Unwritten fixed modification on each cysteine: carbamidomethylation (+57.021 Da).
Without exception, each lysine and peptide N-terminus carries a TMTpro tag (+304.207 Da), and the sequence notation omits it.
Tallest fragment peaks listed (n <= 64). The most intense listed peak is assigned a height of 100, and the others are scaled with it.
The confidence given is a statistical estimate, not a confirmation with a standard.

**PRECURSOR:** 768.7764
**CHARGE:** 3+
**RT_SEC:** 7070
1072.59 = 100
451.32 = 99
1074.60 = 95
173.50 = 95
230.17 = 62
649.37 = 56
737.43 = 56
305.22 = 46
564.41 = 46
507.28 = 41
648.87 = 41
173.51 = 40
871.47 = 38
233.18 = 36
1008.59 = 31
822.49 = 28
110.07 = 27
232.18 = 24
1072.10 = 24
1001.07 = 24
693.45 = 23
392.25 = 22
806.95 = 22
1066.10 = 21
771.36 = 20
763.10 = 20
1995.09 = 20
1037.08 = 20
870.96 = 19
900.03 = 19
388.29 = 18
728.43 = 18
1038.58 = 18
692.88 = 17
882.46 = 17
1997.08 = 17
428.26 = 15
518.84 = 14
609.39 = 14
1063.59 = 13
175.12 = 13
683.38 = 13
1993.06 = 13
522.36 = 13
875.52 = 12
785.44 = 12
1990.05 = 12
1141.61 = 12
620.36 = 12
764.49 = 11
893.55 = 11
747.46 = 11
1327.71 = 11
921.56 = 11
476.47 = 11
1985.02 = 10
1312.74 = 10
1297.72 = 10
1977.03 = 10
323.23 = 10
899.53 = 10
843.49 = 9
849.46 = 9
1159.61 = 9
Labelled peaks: 305.22 is tag ion, 392.25 is b1, 451.32 is y1, 507.28 is b2, 564.41 is y2, 620.36 is b3, 648.87 is b6 2+, 649.37 is b6 2+ isotope, 683.38 is b7-H2O 2+, 693.45 is y3, 763.10 is precursor-NH3 3+, 822.49 is y4, 870.96 is b10 2+, 871.47 is b10 2+ isotope, 899.53 is y10 2+, 900.03 is y10 2+ isotope, 921.56 is y5, 1008.59 is y6
Likeliest peptide: SDLKEDSVEELK
How sure: 0.99
Modifications: only the fixed ones; Calculated mass: 2303.3042 Da; Error: +1.4 ppm; Explained intensity: 35%; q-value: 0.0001; Species: Mus musculus; Stretches of unproven order: K4-D6

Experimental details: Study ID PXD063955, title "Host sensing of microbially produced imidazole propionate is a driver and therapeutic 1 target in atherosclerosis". Derived from Mus musculus. The peptides result from digestion with trypsin. For these measurements the instrument was Orbitrap Fusion and fragmentation was done by HCD.